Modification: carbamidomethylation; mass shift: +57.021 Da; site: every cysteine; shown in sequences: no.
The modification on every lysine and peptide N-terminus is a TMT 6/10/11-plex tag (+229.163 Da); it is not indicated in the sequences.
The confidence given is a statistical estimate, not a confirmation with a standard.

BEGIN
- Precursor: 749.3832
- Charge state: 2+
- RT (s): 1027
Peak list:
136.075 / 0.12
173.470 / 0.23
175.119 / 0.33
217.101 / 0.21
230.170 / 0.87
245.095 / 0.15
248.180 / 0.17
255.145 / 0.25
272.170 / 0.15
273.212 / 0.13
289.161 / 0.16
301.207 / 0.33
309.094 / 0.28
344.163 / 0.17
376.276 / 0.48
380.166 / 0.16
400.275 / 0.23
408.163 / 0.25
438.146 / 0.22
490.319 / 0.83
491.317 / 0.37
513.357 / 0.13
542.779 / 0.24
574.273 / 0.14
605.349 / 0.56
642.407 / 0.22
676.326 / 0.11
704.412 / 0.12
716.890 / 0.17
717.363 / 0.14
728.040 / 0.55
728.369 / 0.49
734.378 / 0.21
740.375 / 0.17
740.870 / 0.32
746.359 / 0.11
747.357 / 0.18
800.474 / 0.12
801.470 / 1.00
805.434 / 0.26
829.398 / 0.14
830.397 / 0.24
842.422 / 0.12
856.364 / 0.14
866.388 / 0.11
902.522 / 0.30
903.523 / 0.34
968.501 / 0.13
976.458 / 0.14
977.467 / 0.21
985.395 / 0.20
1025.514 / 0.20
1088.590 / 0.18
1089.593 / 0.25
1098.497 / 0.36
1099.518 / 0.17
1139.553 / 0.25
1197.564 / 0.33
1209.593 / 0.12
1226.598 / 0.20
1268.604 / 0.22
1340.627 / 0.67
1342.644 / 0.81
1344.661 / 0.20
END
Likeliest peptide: AVLEM[Dioxidation]YGNSPR (0.90)
Modified residues: dioxidation on M5
Calculated mass: 1496.7496 Da
Neutral mass: 1496.752 Da
Order taken from the database: none
Annotated peaks: y1 (175.119), y2 (272.170), y7 (856.364), y8 (985.395), y9 (1098.497), y10 (1197.564), b1 (301.207), b2 (400.275), b3 (513.357), b4 (642.407), b5 (805.434), b6 (968.501), b7 (1025.514), b8 (1139.553), b9 (1226.598), y2-NH3 (255.145), a1 (273.212), precursor-H2O++ (740.375), precursor-NH3++ (740.870), imm(Y) (136.075), whole tag (230.170)

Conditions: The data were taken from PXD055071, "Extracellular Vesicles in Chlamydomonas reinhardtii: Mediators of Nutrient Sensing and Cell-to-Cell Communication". Sampled organism(s): Chlamydomonas reinhardtii. Recorded for this sample: material: extracellular vesicles from culture medium. Proteins were subjected to digestion with trypsin. Fragmentation: HCD; instrument: Orbitrap Fusion.